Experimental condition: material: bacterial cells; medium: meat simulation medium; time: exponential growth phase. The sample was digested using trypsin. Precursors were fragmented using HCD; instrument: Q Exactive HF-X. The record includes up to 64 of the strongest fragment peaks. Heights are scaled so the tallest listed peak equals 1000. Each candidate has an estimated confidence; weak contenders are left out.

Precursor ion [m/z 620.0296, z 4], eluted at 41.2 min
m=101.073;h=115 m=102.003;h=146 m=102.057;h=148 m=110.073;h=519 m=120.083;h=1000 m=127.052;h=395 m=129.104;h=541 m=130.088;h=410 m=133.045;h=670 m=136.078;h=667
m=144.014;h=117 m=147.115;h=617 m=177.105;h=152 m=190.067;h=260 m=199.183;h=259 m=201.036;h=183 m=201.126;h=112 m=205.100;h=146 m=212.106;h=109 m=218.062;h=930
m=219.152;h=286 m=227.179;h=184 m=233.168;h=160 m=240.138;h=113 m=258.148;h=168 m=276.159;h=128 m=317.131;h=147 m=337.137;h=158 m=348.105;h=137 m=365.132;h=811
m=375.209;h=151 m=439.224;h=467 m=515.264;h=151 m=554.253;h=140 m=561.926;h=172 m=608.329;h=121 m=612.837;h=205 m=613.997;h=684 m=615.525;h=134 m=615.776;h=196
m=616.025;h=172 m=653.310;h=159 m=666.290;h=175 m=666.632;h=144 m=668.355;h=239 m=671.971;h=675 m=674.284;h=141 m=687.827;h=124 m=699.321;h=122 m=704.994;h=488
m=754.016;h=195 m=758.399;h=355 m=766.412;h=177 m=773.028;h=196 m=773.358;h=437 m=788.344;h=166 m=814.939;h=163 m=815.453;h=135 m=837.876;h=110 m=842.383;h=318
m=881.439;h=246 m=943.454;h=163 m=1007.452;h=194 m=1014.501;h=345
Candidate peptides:
- C[Carbamidomethyl]GFVGC[Carbamidomethyl]IHGDNQNHDLVDYEK	0.99
Modifications: carbamidomethylation on C1 and carbamidomethylation on C6 | Error: +14.4 ppm | Matched intensity: 64% | Protein: asparagine synthase (glutamine-hydrolyzing) (asnB, A0AAW8RFJ6) | Protein positions: 2-22
Identified fragments:
120.083: immonium F
218.062: b2
365.132: b3
671.971: y17+++
133.045: a1
136.078: immonium Y
147.115: y1
129.104: y1-H2O
110.073: immonium H
704.994: y18+++
439.224: y3
130.088: y1-NH3
842.383: y14++
190.067: a2
881.439: y7
615.776: precursor-NH3++++
773.028: y20+++
754.016: y19+++
1007.452: y17++
766.412: y6
561.926: y14+++
616.025: precursor-NH3++++ iso1
258.148: y2-H2O
337.137: a3
177.105: internal-GF-CO
102.057: immonium E
317.131: internal-VGC[Carbamidomethyl]
205.100: internal-GF
554.253: y4
615.525: precursor-H2O++++
276.159: y2
687.827: y11++
101.073: immonium Q
Probable second peptide in the scan: IIAGIEEPDAGR, charge 2, m/z 620.84; its peaks: b2 227.179, y5 515.264, y7 773.358, y9 943.454, y10 1014.501